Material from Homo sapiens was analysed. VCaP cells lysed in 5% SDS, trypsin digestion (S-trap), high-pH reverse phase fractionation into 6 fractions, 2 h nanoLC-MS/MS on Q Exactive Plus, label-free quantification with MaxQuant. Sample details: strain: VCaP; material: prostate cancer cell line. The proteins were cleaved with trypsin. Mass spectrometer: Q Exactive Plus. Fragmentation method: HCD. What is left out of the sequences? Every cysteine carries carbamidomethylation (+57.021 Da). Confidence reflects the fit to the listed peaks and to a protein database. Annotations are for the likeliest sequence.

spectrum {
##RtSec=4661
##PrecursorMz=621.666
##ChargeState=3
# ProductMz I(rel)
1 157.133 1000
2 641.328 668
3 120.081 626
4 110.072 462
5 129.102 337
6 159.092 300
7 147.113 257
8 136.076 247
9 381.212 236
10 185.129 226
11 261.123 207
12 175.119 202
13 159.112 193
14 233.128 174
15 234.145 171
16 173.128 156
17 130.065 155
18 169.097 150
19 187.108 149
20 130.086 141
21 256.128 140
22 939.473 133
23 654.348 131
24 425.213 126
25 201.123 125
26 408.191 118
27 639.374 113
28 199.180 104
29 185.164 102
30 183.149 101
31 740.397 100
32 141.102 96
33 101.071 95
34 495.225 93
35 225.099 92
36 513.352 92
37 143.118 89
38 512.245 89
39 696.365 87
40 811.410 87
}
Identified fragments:
  147.113 y1 +K
  234.145 y2 +S
  381.212 y3 +F
  641.328 y5 +PY
  740.397 y6 +V
  185.129 b2 +AI
  696.365 b7
  129.102 y1-H2O
  130.086 y1-NH3
  157.133 a2
  173.128 int. IS-CO
  201.123 int. IS
  225.099 int. HS
  233.128 int. PY-CO
  261.123 int. PY
  408.191 int. PYF
  425.213 int. SSIH
  495.225 int. PYFS
  101.071 Q immonium
  110.072 H immonium
  120.081 F immonium
  136.076 Y immonium
  159.092 W immonium
Candidate: AISSIHSLWQVPYFSK
Match confidence: 90%
Modified residues: none; Elemental formula: C89H131N21O23; Calculated monoisotopic mass: 1861.9727 Da; Cleavages seen: 7 of 15; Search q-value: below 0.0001; Observed mass: 1861.976 Da